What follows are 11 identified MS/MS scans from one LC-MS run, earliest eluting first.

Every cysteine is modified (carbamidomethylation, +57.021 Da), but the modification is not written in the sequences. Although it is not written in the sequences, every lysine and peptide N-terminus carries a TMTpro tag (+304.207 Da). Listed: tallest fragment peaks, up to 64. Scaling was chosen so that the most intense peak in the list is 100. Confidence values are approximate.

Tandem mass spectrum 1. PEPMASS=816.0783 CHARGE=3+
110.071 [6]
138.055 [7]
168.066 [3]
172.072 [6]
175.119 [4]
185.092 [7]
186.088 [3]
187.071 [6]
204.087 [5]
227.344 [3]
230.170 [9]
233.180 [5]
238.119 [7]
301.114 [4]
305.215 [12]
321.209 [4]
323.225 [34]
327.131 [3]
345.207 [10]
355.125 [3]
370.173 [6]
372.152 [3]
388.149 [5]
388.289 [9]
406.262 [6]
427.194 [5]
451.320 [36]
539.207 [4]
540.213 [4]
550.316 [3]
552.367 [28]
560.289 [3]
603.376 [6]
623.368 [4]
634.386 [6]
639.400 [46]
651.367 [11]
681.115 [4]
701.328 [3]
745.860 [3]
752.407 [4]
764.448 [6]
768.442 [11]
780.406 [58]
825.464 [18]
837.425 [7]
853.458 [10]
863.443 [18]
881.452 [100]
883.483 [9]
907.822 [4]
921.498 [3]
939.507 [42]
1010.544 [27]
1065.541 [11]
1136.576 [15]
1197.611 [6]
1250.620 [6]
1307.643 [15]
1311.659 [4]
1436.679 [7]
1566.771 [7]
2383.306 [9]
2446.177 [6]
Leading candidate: TSGTETPSANGEAGGGESTK, probability 0.99
Formula: C87[13C]14H166N24[15N]4O41
Measured neutral mass: 2445.213 Da
Residues whose order the peaks leave open: S2-G3, P7-S8
Peaks accounted for:
881.45 b_6
780.41 b_5
639.40 y_3
939.51 y_7
451.32 y_1
552.37 y_2
1010.54 y_8
863.44 b_6-18
825.46 y_5
1307.64 b_11
1136.58 b_9
305.22 whole tag
1065.54 b_8
651.37 b_4
768.44 y_4
853.46 a_6
1436.68 b_12
185.09 int PS
187.07 int GE
370.17 int PSAN
1250.62 b_10
172.07 int NG
406.26 b_1
427.19 int PSANG
752.41 a_5
301.11 int NGE
623.37 a_4
372.15 int ANGE
186.09 int AN
550.32 b_3
921.50 y_7-18

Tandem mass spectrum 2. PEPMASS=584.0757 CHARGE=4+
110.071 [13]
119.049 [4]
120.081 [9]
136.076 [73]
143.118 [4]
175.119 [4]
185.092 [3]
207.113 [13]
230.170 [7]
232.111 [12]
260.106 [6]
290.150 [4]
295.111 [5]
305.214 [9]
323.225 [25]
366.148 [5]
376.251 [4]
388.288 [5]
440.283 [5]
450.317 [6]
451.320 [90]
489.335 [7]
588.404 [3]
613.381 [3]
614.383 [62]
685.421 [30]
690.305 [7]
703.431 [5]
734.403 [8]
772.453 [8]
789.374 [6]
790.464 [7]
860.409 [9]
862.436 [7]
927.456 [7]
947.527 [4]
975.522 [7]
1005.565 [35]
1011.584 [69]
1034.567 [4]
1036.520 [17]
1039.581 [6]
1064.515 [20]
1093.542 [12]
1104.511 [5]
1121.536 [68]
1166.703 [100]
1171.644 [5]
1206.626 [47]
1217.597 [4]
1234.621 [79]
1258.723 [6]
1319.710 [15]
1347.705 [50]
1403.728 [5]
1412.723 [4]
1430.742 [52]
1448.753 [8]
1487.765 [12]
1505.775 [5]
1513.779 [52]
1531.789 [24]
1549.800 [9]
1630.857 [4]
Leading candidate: CVFSEHGLLTTVAYK, probability 0.99
Formula: C94[13C]14H171N21[15N]4O29S
Measured neutral mass: 2332.274 Da
Residues whose order the peaks leave open: C1-E5
Peaks accounted for:
451.32 y_1
1234.62 b_8
136.08 imm. Y
1121.54 b_7
614.38 y_2
1430.74 b_10-18
1347.71 b_9
1206.63 a_8
685.42 y_3
1531.79 b_11-18
1064.52 b_6
1036.52 a_6
1319.71 a_9
110.07 imm. H
1093.54 a_7
305.21 whole tag
120.08 imm. F
1549.80 b_11
1448.75 b_10
927.46 b_5
1630.86 b_12-18

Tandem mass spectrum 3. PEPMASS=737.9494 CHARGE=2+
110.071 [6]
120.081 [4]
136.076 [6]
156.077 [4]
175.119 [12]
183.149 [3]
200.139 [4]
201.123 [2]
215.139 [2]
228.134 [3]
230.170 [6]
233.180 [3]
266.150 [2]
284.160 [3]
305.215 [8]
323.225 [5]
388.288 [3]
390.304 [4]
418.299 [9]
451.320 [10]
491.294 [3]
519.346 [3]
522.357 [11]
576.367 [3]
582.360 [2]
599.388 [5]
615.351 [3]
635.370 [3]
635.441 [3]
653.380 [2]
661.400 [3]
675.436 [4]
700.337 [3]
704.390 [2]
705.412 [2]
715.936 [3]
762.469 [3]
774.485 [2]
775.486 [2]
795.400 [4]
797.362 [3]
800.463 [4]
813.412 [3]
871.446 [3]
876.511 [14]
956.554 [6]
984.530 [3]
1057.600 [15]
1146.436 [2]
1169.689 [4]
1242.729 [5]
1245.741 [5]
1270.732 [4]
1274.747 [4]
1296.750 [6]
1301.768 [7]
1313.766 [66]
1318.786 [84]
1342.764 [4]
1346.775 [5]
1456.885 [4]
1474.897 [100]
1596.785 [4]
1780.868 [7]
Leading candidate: LTGVSNPITIR, probability 0.99
Formula: C59[13C]7H116N16[15N]2O19
Measured neutral mass: 1473.884 Da
Residues whose order the peaks leave open: P7-I10
Peaks accounted for:
1474.90 p
1057.60 y_10
876.51 b_6
175.12 y_1
418.30 b_1
305.22 whole tag
956.55 y_9
599.39 y_5
390.30 a_1
1169.69 b_9-18
800.46 y_7
675.44 b_4
762.47 b_5
576.37 b_3
519.35 b_2
582.36 y_5-17

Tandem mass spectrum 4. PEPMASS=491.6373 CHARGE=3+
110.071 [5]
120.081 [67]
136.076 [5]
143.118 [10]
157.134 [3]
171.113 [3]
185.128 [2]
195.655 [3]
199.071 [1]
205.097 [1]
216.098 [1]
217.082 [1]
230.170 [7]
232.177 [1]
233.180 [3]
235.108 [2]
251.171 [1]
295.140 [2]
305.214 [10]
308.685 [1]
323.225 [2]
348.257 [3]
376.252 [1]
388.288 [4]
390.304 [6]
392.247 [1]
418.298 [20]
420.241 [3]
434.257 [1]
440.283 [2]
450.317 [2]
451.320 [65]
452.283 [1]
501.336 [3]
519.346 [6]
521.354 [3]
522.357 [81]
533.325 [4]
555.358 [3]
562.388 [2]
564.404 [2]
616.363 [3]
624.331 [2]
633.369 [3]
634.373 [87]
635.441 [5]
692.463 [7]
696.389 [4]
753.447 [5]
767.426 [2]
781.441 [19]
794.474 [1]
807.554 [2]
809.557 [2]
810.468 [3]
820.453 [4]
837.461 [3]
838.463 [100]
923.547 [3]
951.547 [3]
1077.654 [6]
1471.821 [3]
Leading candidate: ITDFGLAK, probability 0.99
Formula: C56[13C]14H115N11[15N]4O18
Measured neutral mass: 1471.890 Da
Residues whose order the peaks leave open: none
Peaks accounted for:
838.46 b_5
634.37 b_3
522.36 y_2
120.08 imm. F
451.32 y_1
418.30 b_1
781.44 b_4
305.21 whole tag
143.12 int GL-28
692.46 y_4
519.35 b_2
390.30 a_1
753.45 a_4
635.44 y_3
820.45 b_5-18
171.11 int GL
810.47 a_5
501.34 b_2-18
923.55 a_6
157.13 int LA-28
951.55 b_6
616.36 b_3-18
185.13 int LA
205.10 int FG
199.07 int TD-18
217.08 int TD

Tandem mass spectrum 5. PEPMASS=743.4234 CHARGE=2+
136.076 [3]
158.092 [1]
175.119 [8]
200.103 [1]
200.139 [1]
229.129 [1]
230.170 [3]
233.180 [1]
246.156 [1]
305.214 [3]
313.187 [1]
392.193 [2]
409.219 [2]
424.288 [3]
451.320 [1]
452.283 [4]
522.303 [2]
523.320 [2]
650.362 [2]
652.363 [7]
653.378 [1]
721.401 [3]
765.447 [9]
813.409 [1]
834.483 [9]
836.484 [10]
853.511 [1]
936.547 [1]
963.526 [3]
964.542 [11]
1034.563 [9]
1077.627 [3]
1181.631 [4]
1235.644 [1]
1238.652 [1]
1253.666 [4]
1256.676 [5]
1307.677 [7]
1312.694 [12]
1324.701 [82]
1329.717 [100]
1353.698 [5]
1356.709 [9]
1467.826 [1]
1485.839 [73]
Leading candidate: FAELAQIYAR, probability 0.99
Formula: C63[13C]7H109N15[15N]2O18
Measured neutral mass: 1484.832 Da
Residues whose order the peaks leave open: none
Peaks accounted for:
1485.84 p
964.54 b_6
836.48 b_5
834.48 y_7
1034.56 y_9
765.45 b_4
175.12 y_1
652.36 b_3
452.28 b_1
963.53 y_8
1077.63 b_7
136.08 imm. Y
424.29 a_1
305.21 whole tag
721.40 y_6
523.32 b_2
392.19 y_3-17
650.36 y_5
409.22 y_3
522.30 y_4
229.13 y_2-17
313.19 int LAQ
158.09 y_1-17
246.16 y_2
936.55 a_6

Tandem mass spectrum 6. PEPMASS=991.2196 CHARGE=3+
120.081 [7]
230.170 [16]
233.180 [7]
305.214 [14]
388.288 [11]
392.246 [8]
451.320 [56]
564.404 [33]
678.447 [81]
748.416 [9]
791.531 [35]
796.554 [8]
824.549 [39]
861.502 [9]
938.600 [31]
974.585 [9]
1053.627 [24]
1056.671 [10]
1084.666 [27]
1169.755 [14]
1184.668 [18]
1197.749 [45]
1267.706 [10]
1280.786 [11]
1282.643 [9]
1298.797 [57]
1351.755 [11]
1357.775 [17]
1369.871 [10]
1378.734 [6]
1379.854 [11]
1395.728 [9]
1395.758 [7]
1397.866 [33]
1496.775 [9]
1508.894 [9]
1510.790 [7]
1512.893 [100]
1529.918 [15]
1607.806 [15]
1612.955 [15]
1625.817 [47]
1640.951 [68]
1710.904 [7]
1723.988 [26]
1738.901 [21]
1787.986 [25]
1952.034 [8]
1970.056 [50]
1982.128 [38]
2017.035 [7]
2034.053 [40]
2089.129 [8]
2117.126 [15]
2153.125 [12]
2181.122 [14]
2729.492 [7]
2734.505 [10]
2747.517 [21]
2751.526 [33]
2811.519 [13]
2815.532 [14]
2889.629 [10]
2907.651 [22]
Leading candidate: SKPYLTVDQM[+15.9949]MDFINLK, probability 0.99
Formula: C116[13C]21H222N24[15N]6O37S2
Measured neutral mass: 2970.637 Da
Residues whose order the peaks leave open: P3-Y4
Peaks accounted for:
1512.89 b_8
678.45 y_3
1640.95 b_9
1298.80 b_6
451.32 y_1
1970.06 b_12-64
1197.75 b_5
2034.05 b_12
824.55 b_2
791.53 y_4
564.40 y_2
1397.87 b_7
938.60 y_5
1084.67 b_4
1723.99 b_10-64
1787.99 b_10
1053.63 y_6
1184.67 y_7
2117.13 b_13-64
1612.96 a_9
1169.76 a_5
2181.12 b_13
305.21 whole tag
2153.13 a_13
1379.85 b_7-18
1280.79 b_6-18
1056.67 a_4
1369.87 a_7
1267.71 y_8-64
392.25 b_1
796.55 a_2
2017.04 b_12-17
1395.76 y_9-64
120.08 imm. F
1710.90 y_12-64
1510.79 y_10-64

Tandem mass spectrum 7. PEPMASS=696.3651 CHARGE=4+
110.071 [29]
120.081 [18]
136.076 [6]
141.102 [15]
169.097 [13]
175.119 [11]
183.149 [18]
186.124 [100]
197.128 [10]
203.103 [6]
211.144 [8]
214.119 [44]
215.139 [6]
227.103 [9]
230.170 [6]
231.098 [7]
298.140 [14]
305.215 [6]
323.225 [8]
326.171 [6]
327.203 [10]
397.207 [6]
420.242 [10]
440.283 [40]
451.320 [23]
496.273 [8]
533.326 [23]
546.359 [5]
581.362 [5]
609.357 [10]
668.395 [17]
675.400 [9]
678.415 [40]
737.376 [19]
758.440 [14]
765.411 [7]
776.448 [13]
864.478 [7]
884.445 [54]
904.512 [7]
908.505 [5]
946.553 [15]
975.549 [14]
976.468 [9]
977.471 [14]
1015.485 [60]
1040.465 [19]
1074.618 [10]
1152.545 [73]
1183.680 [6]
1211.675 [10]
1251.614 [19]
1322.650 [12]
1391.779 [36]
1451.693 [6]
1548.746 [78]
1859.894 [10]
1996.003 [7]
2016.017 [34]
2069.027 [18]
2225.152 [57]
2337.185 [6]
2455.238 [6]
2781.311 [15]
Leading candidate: NVITEPIYPEAVHMFAVNMFR, probability 0.90
Formula: C122[13C]7H197N29[15N]2O33S2
Measured neutral mass: 2781.431 Da
Residues whose order the peaks leave open: N1-Y8, A16-F20
Peaks accounted for:
1548.75 y_13
1152.55 y_9
1015.49 y_8
884.45 y_7
110.07 imm. H
1251.61 y_10
737.38 y_6
120.08 imm. F
298.14 int PEA
1322.65 y_11
175.12 y_1
136.08 imm. Y
1451.69 y_12
397.21 int PEAV
305.22 whole tag

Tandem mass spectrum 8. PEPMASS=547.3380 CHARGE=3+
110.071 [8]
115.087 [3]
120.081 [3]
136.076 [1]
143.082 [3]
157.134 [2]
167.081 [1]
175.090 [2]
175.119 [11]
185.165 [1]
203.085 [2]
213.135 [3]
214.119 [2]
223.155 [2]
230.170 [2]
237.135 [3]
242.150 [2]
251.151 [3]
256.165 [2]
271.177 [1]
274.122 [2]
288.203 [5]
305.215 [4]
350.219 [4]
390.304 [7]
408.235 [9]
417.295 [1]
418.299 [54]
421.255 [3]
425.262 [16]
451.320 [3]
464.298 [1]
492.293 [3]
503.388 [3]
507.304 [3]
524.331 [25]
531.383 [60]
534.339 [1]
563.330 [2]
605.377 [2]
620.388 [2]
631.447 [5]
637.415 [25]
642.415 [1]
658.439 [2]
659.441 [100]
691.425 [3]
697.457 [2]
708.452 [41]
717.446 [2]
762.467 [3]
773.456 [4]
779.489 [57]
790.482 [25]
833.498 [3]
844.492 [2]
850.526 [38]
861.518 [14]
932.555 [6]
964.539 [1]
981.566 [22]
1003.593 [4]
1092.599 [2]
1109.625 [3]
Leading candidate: LIQMAAALVHIR, probability 0.99
Formula: C68[13C]7H131N19[15N]2O17S
Measured neutral mass: 1638.992 Da
Residues whose order the peaks leave open: none
Peaks accounted for:
659.44 b_3
531.38 b_2
779.49 y_7
418.30 b_1
708.45 y_6
850.53 y_8
524.33 y_4
637.42 y_5
790.48 b_4
981.57 y_9
425.26 y_3
861.52 b_5
175.12 y_1
408.24 y_3-17
110.07 imm. H
390.30 a_1
932.56 b_6
288.20 y_2
631.45 a_3
773.46 b_4-17
305.22 whole tag
1003.59 b_7
350.22 int LVH
762.47 y_7-17
251.15 int HI
503.39 a_2
213.14 y_3^2
1109.63 y_10
421.26 int ALVH
237.14 int VH
143.08 int AA
833.50 y_8-17
691.43 y_6-17
115.09 int AA-28
507.30 y_4-17
844.49 b_5-17
1092.60 y_10-17
242.15 int IQ
223.16 int HI-28
203.09 int MA
214.12 int AAA
256.17 int AAL
620.39 y_5-17
175.09 int MA-28
274.12 int MAA
642.42 b_3-17
964.54 y_9-17
271.18 y_2-17

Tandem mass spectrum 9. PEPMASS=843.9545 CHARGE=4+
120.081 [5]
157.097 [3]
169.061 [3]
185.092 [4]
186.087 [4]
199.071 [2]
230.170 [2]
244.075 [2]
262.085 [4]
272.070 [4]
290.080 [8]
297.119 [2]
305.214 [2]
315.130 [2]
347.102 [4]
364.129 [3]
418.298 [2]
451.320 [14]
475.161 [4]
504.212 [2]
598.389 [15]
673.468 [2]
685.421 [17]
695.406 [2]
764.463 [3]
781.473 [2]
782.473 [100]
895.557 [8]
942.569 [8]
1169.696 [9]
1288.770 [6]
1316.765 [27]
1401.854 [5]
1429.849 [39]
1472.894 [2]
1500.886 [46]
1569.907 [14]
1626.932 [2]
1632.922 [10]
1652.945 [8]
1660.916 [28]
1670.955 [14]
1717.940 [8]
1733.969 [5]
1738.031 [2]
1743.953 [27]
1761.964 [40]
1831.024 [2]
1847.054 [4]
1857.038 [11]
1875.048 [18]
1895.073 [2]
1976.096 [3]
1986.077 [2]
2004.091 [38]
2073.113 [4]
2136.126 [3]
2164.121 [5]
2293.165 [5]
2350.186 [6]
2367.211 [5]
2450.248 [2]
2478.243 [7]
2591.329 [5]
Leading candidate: LVRPGDINFLACTLECEGQLPSFK, probability 0.99
Formula: C138[13C]14H244N34[15N]4O43S2
Measured neutral mass: 3371.789 Da
Residues whose order the peaks leave open: V2-R3, P4-D6, I7-N8
Peaks accounted for:
782.47 y_4
1500.89 b_11
1761.96 b_13
1429.85 b_10
2004.09 b_15
1660.92 b_12
1316.77 b_9
1743.95 b_13-18
1875.05 b_14
685.42 y_3
598.39 y_2
451.32 y_1
1857.04 b_14-18
1632.92 a_12
1169.70 b_8
290.08 int EC
942.57 b_6
895.56 y_5
2478.24 b_19
1288.77 a_9
2350.19 b_18
1733.97 a_13
1401.85 a_10
2164.12 b_16
120.08 imm. F
2591.33 b_20
2293.17 b_17
186.09 int GQ
272.07 int EC-18
475.16 int CEGQ
1847.05 a_14
185.09 int PS
347.10 int CEG
262.09 int CT
2136.13 a_16
764.46 y_4-18
1976.10 a_15
157.10 int PS-28
2450.25 a_19
297.12 int EGQ-18
1472.89 a_11
673.47 b_3
1986.08 b_15-18
305.21 whole tag
244.08 int CT-18
418.30 b_1
315.13 int EGQ
504.21 int CTLE

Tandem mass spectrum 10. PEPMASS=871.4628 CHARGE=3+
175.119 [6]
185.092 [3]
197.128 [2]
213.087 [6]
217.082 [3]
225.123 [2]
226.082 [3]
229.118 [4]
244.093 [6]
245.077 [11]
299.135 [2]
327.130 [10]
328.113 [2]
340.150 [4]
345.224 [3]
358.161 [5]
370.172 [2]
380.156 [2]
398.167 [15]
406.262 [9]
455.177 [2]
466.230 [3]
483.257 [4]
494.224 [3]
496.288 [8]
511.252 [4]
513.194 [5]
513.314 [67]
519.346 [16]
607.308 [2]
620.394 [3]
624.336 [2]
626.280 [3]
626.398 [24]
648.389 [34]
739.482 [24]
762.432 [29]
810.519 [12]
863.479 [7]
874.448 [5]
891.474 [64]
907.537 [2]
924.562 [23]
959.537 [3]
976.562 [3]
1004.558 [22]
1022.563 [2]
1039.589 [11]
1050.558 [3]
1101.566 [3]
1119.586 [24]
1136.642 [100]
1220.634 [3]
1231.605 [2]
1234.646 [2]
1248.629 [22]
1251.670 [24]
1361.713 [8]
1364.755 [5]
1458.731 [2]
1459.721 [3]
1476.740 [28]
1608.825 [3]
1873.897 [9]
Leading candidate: TLENELDELDPDNALLPAGLR, probability 0.99
Formula: C107[13C]7H187N27[15N]2O40
Measured neutral mass: 2611.367 Da
Residues whose order the peaks leave open: P17-A18, G19-L20
Peaks accounted for:
1136.64 y_11
513.31 y_5
891.47 b_5
648.39 b_3
762.43 b_4
1476.74 b_10
1251.67 y_12
739.48 y_7
626.40 y_6
1119.59 b_7
924.56 y_9
1248.63 b_8
1004.56 b_6
519.35 b_2
398.17 int PDNA
810.52 y_8
245.08 int DE
1039.59 y_10
327.13 int PDN
406.26 b_1
1873.90 b_14
1361.71 b_9
496.29 y_5-17
863.48 a_5
244.09 int EN
175.12 y_1
213.09 int DP
874.45 b_5-17
358.16 int ELD
1364.76 y_13
340.15 int ELD-18
511.25 int PDNAL
229.12 int LD
226.08 int EN-18
1608.83 y_15
217.08 int DE-28
185.09 int DP-28
1459.72 b_10-17
1101.57 b_7-18
976.56 a_6
345.22 y_3
1220.63 a_8
620.39 a_3
1458.73 b_10-18
1234.65 y_12-17
328.11 int DPD
1022.56 y_10-17
624.34 int PDNALL
1231.61 b_8-17
907.54 y_9-17

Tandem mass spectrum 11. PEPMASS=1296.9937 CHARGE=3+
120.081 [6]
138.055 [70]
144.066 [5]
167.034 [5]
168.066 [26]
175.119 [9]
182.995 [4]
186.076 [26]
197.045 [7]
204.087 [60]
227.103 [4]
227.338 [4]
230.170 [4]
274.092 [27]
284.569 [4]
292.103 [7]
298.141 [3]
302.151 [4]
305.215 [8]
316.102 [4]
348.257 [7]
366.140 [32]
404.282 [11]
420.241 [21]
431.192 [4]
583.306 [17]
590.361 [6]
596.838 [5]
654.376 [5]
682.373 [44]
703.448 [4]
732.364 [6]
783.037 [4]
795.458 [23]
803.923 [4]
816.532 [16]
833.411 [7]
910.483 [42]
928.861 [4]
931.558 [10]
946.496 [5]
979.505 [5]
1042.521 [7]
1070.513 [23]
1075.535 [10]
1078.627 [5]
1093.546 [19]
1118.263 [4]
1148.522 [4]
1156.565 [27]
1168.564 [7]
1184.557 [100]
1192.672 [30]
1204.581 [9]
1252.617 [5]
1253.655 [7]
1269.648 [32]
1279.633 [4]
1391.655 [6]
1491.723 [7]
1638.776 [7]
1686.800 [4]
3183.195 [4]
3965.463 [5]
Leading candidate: VWLIDFNPFGEVTDSLLFTWEELTSENNLR, probability 0.99
Formula: C174[13C]7H267N39[15N]2O54
Measured neutral mass: 3887.959 Da
Residues whose order the peaks leave open: P8-L17, F18-W20, S25-L29
Peaks accounted for:
1192.67 b_7
816.53 b_4
404.28 b_1
931.56 b_5
1075.54 y_9
175.12 y_1
1204.58 y_10
305.22 whole tag
1638.78 y_13
833.41 y_7
590.36 b_2
120.08 imm. F
732.36 y_6
946.50 y_8
1078.63 b_6
703.45 b_3

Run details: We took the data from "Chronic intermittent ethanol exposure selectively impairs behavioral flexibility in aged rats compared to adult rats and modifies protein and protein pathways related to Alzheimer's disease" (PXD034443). This sample is of Rattus norvegicus origin. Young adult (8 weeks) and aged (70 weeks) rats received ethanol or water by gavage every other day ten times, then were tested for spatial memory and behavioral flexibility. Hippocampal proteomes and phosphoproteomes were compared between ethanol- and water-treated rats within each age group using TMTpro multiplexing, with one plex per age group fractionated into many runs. The sample: material: hippocampus; time: young adult (8 weeks old at start); tmt mix: ethanol gavage and water gavage rats; fraction: 13. The digestion used trypsin. MS instrument: Q Exactive HF.